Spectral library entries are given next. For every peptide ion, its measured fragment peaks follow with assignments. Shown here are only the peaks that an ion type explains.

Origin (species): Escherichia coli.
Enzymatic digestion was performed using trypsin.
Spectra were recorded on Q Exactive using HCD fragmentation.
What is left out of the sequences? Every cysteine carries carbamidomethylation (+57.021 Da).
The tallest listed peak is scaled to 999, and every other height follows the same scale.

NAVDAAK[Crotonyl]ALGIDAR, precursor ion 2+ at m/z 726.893
143.118 57 internal AV-CO
158.093 535 a(2)
171.113 65 internal AV
175.119 244 y(1)
186.088 770 b(2)
215.104 68 internal VD
246.156 999 y(2)
267.146 68 b(3)-H2O
268.130 153 b(3)-NH3
268.166 50 internal AK[Crotonyl]
285.156 406 b(3)
286.140 100 internal AVD
300.156 128 internal IDA
339.203 91 internal AAK[Crotonyl]
357.177 45 internal AVDA
361.184 177 y(3)
400.181 65 b(4)
471.218 55 b(5)
531.289 471 y(5)
542.256 54 b(6)
644.374 355 y(6)
715.410 579 y(7)
911.533 422 y(8)
982.569 390 y(9)
1053.607 286 y(10)
1168.634 770 y(11)
1267.702 161 y(12)
Est. probability: 99%

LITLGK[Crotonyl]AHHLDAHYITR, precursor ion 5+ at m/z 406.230
110.072 825 H immonium
136.076 148 Y immonium
175.119 346 y(1)
181.109 85 internal AH-CO
187.144 999 internal IT-CO
197.129 61 internal IT-H2O
199.181 532 a(2)
209.105 171 internal AH
215.139 115 internal IT
227.176 110 b(2)
251.151 48 internal HL
254.149 79 internal GK[Crotonyl]
276.167 73 y(2)
345.190 194 y(5) 2+
380.709 226 y(6) 2+
389.251 237 y(3)
421.552 61 y(10) 3+
494.761 82 y(8) 2+
510.603 46 y(12) 3+
529.611 352 y(13) 3+
552.315 464 y(4)
563.292 268 y(9) 2+
567.306 100 y(14) 3+
631.819 80 y(10) 2+
667.344 119 y(11) 2+
689.372 60 y(5)
760.409 91 y(6)
793.908 156 y(13) 2+
875.440 119 y(7)
988.514 88 y(8)
1125.572 79 y(9)
Est. probability: 99%

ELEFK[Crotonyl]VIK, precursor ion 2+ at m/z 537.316
102.055 474 a(1)
120.081 338 F immonium
129.102 187 y(1)-H2O
130.086 405 y(1)-NH3
147.113 656 y(1)
185.165 91 internal VI-CO
213.159 22 internal VI
215.139 999 a(2)
225.124 290 b(2)-H2O
243.135 126 b(2)
260.197 408 y(2)
268.202 114 internal K[Crotonyl]V-CO
296.195 121 internal K[Crotonyl]V
344.198 293 internal FK[Crotonyl]
351.730 79 y(5) 2+
354.166 146 b(3)-H2O
359.265 356 y(3)
409.283 20 internal K[Crotonyl]VI
443.266 215 internal FK[Crotonyl]V
455.228 499 internal EFK[Crotonyl]-H2O
473.239 285 internal EFK[Crotonyl]
501.233 27 b(4)-H2O
555.387 408 y(4)
572.305 78 internal EFK[Crotonyl]V
702.455 486 y(5)
813.494 167 y(6)-H2O
831.499 465 y(6)
Est. probability: 99%